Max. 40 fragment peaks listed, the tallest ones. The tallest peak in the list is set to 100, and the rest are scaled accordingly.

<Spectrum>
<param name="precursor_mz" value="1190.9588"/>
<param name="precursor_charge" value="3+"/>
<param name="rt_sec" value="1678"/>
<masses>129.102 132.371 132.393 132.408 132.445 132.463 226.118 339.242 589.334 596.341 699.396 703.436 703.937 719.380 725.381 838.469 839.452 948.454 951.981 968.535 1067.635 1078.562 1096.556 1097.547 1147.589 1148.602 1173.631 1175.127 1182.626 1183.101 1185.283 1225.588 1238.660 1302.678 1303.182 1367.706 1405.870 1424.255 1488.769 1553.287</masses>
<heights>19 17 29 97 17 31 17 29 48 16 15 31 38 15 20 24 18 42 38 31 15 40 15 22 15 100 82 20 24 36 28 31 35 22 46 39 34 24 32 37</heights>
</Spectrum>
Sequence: GAPLKEELEEEPENGEETALPIKVAVVGRPNAGK (0.90)
PTMs: none
Monoisotopic mass: 3569.8577 Da
Mass error: -0.9 ppm
Explained intensity: 40%
Backbone bonds with an ion: 10 of 33
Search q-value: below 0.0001
Protein match: GTPase Der (der, B2UMV5)
Position in protein: 169-202
Labelled peaks: 129.10 -> y1-H2O, 226.12 -> b3, 339.24 -> internal-PLK, 596.34 -> b6, 699.40 -> y7, 703.44 -> y14++, 703.94 -> y14++ iso1, 725.38 -> b7, 838.47 -> b8, 1067.64 -> y11, 1078.56 -> b10-H2O, 1096.56 -> b10, 1173.63 -> y23++, 1185.28 -> p-NH3+++, 1225.59 -> b11, 1302.68 -> y25++, 1303.18 -> y25++ iso1, 1405.87 -> y14

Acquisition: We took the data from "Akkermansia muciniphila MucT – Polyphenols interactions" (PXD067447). The sample is from Akkermansia muciniphila ATCC BAA-835. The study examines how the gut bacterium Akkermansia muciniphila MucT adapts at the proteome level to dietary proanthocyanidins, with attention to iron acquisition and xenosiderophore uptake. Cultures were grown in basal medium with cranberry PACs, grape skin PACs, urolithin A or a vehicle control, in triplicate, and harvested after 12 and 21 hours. Sample conditions: strain: MucT (ATCC BAA-835); material: cells; medium: basal medium; treatment: vehicle control; time: 21 h. Proteolytic enzyme: trypsin. The peptide ions were fragmented by HCD; the mass spectrometer was Orbitrap Exploris 480.